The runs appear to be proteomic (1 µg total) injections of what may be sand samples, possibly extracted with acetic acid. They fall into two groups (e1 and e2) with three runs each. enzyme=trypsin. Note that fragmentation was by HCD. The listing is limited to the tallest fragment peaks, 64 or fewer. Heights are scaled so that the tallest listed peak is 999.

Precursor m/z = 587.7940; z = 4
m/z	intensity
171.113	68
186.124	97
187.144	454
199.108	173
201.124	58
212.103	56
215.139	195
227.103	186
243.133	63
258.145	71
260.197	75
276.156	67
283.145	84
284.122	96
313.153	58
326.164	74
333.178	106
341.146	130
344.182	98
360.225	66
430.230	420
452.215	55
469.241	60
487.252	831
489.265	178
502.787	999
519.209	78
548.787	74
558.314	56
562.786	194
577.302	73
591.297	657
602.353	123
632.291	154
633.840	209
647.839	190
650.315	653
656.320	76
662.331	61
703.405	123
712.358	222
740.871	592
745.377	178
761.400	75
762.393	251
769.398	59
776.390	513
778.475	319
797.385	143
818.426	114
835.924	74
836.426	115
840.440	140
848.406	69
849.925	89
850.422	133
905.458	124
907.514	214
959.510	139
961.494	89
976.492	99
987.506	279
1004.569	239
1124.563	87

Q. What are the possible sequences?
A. WREPSLAFHGIEGAFYGPGEK 0.99

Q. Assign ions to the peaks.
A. y2 +EK = 276.156, y3 +G = 333.178, y4 +P = 430.230, y5 +G = 487.252, y6 +Y = 650.315, y7 +F = 797.385, b5 = 656.320, b6 +L = 769.398, b7 +A = 840.440, b8 +F = 987.506, b9 +H = 1124.563, b9 2+ = 562.786, b10 2+ +G = 591.297, b11 2+ +I = 647.839, b12 2+ +E = 712.358, b13 2+ +G = 740.871, b14 2+ +A = 776.390, b15 2+ +F = 849.925, y2-H2O = 258.145, y5-H2O = 469.241, b2-NH3 = 326.164, a8 = 959.510, int. GI = 171.113, int. EP-CO = 199.108, int. SL = 201.124, int. GPG = 212.103, int. EP = 227.103, int. IE = 243.133, int. PGE = 284.122, int. GPGE = 341.146, b15 2+ M+1 = 850.422
Likely interfering peptide: TITLEVEASDTIENVK (3+), giving b2 = 215.139, y3 = 360.225, y4 = 489.265, b5 = 558.314, y5 = 602.353, y6 = 703.405, y7 = 818.426, y8 = 905.458, y9 = 976.492